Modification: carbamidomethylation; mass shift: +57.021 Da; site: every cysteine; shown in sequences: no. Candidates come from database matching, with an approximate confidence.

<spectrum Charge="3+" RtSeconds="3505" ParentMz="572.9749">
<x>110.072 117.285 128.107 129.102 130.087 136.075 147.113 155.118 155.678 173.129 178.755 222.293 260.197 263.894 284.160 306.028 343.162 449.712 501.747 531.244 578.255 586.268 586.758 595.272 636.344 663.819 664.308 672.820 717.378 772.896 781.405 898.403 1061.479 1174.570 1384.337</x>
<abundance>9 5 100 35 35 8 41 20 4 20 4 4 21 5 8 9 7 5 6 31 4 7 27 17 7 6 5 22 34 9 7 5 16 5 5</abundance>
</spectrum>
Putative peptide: [Acetyl]-LQYFRDHINDIIK (confidence 90%)
Chemical formula: C79H121N21O22 | Monoisotopic mass: 1715.8995 Da | Intensity explained: 64% | Bonds covered: 6 of 12 | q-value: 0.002 | Protein match: Ras GTPase-activating-like protein IQGAP1 (IQGAP1, P46940) | Organism: Homo sapiens | Neutral mass: 1715.903 Da | Residues whose order the peaks leave open: Y3-H7, I8-D10
What each peak is: 110.072 immonium H | 128.107 a1+ | 129.102 y1-H2O+ | 130.087 y1-NH3+ | 136.075 immonium Y | 147.113 y1+ | 260.197 y2+ | 284.160 b2+ | 343.162 IND internal | 501.747 b7++ | 663.819 b10-H2O++ | 664.308 b10-NH3++ | 672.820 b10++ | 717.378 y11++ | 772.896 y12-NH3++ | 781.405 y12++

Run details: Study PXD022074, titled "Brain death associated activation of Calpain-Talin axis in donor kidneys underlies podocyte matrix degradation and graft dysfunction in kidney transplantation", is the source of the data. The biological source of the sample is Homo sapiens. The sample: run type: fraction series; material: kidney cortex biopsy, pooled; fraction: gel slice 05. The proteins underwent trypsin digestion. The instrument in this experiment was Q Exactive HF.